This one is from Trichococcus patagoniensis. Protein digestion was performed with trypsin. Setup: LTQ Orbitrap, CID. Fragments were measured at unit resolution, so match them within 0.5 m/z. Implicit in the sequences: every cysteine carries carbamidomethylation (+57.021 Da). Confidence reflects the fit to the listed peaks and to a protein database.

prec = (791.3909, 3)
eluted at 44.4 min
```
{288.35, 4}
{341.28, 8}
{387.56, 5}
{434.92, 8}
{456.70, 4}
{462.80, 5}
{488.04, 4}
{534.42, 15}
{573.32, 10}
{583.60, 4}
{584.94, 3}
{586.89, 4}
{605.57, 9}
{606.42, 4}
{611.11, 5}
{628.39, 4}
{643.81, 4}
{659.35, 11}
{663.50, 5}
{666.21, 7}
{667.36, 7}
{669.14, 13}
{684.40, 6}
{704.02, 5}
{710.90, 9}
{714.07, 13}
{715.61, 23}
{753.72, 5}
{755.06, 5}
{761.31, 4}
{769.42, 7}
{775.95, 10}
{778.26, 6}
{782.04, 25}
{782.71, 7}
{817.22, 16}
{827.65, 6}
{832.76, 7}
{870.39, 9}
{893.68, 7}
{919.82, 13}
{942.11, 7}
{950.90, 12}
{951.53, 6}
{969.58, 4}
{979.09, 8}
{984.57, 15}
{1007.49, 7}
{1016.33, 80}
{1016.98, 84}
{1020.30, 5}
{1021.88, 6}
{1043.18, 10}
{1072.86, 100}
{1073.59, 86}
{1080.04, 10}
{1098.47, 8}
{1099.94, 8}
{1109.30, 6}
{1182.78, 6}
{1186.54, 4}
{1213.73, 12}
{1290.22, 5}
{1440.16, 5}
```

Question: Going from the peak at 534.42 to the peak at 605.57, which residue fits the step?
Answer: Observed difference: 71.15. Matching residue: alanine (A). Residue mass: 71.04.

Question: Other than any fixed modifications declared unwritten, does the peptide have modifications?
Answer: Yes, the following: oxidation on M18.

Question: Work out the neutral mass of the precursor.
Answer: 2371.151 Da = 3 × (m/z − 1.00728).

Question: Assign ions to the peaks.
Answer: 1072.86 y18++, 1016.33 y17++, 817.22 b7, 534.42 y4, 984.57 y8, 714.07 y12++, 919.82 b16++, 950.90 y16++, 1043.18 b18++, 605.57 y5, 1099.94 b19++, 341.28 b3, 893.68 y15++, 606.42 y5 M+1, 969.58 b17++, 288.35 y2

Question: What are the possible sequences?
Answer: NIIMDETENQLSHEIAVM(+15.99)IR
Conf.: very strong, 99%

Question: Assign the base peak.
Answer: m/z 1072.86 represents y18++, namely the last 18 residues (IMDETENQLSHEIAVMIR), charge 2+.